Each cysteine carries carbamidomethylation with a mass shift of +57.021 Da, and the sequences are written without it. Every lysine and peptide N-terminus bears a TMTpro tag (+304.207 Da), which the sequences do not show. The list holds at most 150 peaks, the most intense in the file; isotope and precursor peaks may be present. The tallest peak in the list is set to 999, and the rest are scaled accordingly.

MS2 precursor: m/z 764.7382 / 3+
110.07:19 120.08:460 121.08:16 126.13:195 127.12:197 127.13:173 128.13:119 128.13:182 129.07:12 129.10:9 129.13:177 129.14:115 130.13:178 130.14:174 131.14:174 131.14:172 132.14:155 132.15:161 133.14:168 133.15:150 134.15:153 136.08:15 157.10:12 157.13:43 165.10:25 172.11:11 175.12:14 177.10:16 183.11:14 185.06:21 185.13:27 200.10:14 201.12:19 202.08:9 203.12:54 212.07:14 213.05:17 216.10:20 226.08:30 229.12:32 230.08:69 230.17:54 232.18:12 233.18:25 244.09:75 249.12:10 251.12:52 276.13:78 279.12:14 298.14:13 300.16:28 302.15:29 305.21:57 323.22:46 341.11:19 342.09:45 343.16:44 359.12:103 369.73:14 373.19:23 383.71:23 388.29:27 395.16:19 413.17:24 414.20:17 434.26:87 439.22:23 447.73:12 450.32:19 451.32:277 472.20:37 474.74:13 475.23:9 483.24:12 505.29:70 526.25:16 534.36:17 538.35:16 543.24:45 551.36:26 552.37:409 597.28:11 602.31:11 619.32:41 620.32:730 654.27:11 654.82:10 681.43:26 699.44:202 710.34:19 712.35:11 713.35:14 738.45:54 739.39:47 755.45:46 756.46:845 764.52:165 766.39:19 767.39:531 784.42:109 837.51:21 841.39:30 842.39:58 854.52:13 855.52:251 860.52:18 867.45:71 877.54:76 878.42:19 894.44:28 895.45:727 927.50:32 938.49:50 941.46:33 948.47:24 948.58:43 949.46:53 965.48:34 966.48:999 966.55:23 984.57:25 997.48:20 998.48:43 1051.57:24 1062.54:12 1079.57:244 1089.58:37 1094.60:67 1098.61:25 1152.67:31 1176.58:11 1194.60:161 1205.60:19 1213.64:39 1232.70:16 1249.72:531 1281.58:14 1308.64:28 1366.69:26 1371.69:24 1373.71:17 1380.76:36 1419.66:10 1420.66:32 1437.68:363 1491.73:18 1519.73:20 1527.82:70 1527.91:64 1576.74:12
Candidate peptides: {"EADFQAIDNEVGFTK": "high"}
Mods: only the fixed ones | Chemical formula: C90[13C]14H160N20[15N]4O33 | Calculated mass: 2291.1931 Da | Error: -0.1 ppm | From protein: STE20-like serine/threonine-protein kinase (Slk, O08815)
Peak identities: {"120.08": "immonium F", "121.08": "immonium F 13C", "126.13": "reporter", "127.12": "reporter", "127.13": "reporter", "128.13": "reporter", "128.13": "reporter", "129.10": "VG-CO internal", "129.13": "reporter", "129.14": "reporter", "130.13": "reporter", "130.14": "reporter", "131.14": "reporter", "131.14": "reporter", "132.14": "reporter", "132.15": "reporter", "133.14": "reporter", "133.15": "reporter", "134.15": "reporter", "157.10": "VG internal", "157.13": "AI-CO internal", "172.11": "QA-CO internal", "185.13": "AI internal", "200.10": "QA internal", "201.12": "ID-CO internal", "202.08": "DN-CO internal", "216.10": "NE-CO internal", "226.08": "NE-H2O internal", "229.12": "ID internal", "230.08": "DN internal", "244.09": "NE internal", "249.12": "FT internal", "276.13": "FQ internal", "300.16": "AID internal", "305.21": "tag ion", "341.11": "DNE-H2O internal", "343.16": "IDN internal", "359.12": "DNE internal", "369.73": "y4-H2O++", "414.20": "AIDN internal", "434.26": "b1", "451.32": "y1", "472.20": "IDNE internal", "505.29": "b2", "534.36": "y2-H2O", "552.37": "y2", "602.31": "b3-H2O", "620.32": "b3", "681.43": "y3-H2O", "699.44": "y3", "738.45": "y4-H2O", "739.39": "a4", "756.46": "y4", "767.39": "b4", "837.51": "y5-H2O", "855.52": "y5", "867.45": "a5", "878.42": "b5-NH3", "895.45": "b5", "938.49": "a6", "948.47": "b6-H2O", "949.46": "b6-NH3", "966.48": "b6", "966.55": "y6-H2O", "984.57": "y6", "1051.57": "a7", "1062.54": "b7-NH3", "1079.57": "b7", "1098.61": "y7", "1176.58": "b8-H2O", "1194.60": "b8", "1213.64": "y8", "1308.64": "b9", "1419.66": "b10-H2O", "1420.66": "b10-NH3", "1437.68": "b10", "1519.73": "b11-NH3", "1576.74": "b12-NH3"}

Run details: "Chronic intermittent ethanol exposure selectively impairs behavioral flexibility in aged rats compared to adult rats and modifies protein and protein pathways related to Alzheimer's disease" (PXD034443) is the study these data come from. The sample derives from Rattus norvegicus. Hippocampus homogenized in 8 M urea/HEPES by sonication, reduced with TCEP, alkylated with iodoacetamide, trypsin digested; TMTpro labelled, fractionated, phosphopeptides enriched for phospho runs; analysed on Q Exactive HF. Experimental condition: material: hippocampus; time: young adult (8 weeks old at start); tmt mix: ethanol gavage and water gavage rats; fraction: 17. Proteolysis was carried out with trypsin. The mass spectrometer used for acquisition was Q Exactive HF.